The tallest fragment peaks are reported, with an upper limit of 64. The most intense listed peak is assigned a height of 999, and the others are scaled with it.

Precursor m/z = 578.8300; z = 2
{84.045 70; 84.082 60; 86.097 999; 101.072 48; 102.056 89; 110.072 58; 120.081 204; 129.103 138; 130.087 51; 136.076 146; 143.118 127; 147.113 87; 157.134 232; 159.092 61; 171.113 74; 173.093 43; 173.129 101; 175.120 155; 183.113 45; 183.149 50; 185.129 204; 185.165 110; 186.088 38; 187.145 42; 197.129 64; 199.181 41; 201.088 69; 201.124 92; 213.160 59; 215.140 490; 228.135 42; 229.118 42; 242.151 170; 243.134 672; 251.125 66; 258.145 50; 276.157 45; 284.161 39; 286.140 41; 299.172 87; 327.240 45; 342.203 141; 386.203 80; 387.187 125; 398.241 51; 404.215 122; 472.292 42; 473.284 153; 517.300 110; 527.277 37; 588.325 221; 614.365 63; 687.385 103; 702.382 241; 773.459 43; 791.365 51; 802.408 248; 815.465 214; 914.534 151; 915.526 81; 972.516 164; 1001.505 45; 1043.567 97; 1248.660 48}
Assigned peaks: 147.113 is y(1), 276.157 is y(2), 404.215 is y(3), 517.300 is y(4), 702.382 is y(6), 815.465 is y(7), 914.534 is y(8), 1043.567 is y(9), 243.134 is b(2), 342.203 is b(3), 129.103 is y(1)-H2O, 130.087 is y(1)-NH3, 258.145 is y(2)-H2O, 386.203 is y(3)-H2O, 387.187 is y(3)-NH3, 215.140 is a(2), 157.134 is int. AI-CO, 185.129 is int. AI, 185.165 is int. VL-CO, 186.088 is int. NA, 201.124 is int. EV-CO, 213.160 is int. VL, 228.135 is int. LN, 229.118 is int. EV, 242.151 is int. IQ, 299.172 is int. LNA, 398.241 is int. VLNA, 84.045 is imm(E-H2O), 84.082 is imm(K-NH3), 86.097 is imm(L/I), 101.072 is imm(Q), 102.056 is imm(E)
Top candidate: LEVLNAIQEK (confident)
Share of listed intensity explained: 65%; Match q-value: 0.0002; Observed mass: 1155.645 Da

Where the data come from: Origin (species): Sordaria macrospora. Sample details: material: mycelium; medium: Sordaria Westergaard's medium with 50 nM biotin and 40 mg/L arginine; time: 4 days growth; treatment: biotin boost 10 µM, 30 min; extract: biotin affinity purification (Strep-Tactin). The peptides come from proteins digested with trypsin. Run on Q Exactive HF. Peaks come from MaxQuant's processed lists, in which most multiply charged fragments are given as 1+.